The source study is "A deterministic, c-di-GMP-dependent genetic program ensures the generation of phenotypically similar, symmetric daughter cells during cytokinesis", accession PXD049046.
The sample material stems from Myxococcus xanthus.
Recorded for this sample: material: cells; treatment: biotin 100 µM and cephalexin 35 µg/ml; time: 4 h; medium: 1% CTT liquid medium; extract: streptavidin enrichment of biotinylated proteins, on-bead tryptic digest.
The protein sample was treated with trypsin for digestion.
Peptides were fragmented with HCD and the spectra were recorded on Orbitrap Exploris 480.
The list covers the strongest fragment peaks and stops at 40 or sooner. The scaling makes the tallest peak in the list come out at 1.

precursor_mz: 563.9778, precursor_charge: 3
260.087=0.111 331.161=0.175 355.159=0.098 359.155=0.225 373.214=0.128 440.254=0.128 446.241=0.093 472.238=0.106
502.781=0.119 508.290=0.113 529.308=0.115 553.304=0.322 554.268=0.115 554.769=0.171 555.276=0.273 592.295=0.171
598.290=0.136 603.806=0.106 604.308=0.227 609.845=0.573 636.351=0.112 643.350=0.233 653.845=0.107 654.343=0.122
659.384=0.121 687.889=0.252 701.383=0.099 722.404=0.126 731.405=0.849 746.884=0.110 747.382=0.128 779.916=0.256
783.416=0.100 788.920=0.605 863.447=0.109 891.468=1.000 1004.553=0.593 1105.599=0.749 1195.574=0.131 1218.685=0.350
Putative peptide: LDSGVLTLTFNRPEK (very strong)
Theoretical neutral mass: 1688.9097 Da
Precursor error: +1.1 ppm
Intensity explained: 71%
Bond coverage: 10 of 14
Residues whose order the peaks leave open: T9-F10, R12-K15
Fragment matches: 260.09: internal DSG | 355.16: b4-H2O+ | 359.16: internal DSGV | 446.24: y7++ | 472.24: b5+ | 502.78: y8++ | 529.31: y4+ | 553.30: y9++ | 609.85: y10++ | 643.35: y5+ | 659.38: y11++ | 687.89: y12++ | 722.40: y13-H2O++ | 731.41: y13++ | 779.92: y14-H2O++ | 788.92: y14++ | 891.47: y7+ | 1004.55: y8+ | 1105.60: y9+ | 1218.69: y10+